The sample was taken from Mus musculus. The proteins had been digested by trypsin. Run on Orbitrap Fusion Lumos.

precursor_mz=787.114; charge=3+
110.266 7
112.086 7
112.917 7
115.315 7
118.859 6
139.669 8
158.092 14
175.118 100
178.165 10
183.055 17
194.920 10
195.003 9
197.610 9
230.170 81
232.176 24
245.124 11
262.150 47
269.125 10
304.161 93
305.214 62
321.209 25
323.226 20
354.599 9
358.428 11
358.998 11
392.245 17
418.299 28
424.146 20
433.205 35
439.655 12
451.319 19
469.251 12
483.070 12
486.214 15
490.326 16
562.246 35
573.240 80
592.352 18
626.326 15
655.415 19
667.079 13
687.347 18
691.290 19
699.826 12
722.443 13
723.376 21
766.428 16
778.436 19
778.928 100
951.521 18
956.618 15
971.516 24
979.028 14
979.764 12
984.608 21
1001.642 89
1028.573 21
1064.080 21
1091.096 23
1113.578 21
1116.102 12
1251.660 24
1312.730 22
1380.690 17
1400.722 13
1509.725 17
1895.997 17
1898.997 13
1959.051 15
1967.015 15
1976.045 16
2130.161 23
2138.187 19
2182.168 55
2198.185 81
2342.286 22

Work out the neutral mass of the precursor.
Computed: 2358.320 Da. Method: (m/z − 1.00728) × 3.

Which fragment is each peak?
[(112.086, "Imm-R-NH3"), (158.092, "y1-NH3"), (175.118, "y1"), (304.161, "y2"), (305.214, "tag ion"), (418.299, "b1"), (433.205, "y3"), (490.326, "b3^2"), (562.246, "y4"), (626.326, "y7^2"), (691.290, "y5"), (971.516, "y10^2"), (1028.573, "b9^2"), (1251.660, "y7"), (1380.690, "y8"), (1509.725, "y9")]

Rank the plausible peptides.
  [TMTpro]-LK[TMTpro]EEQK[TMTpro]EEEER - 99%

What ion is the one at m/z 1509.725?
The ion y9 gives the peak at m/z 1509.725; it corresponds to the last 9 residues (EEQKEEEER), charge 1+.

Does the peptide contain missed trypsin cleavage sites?
2 missed: after K2 and K6.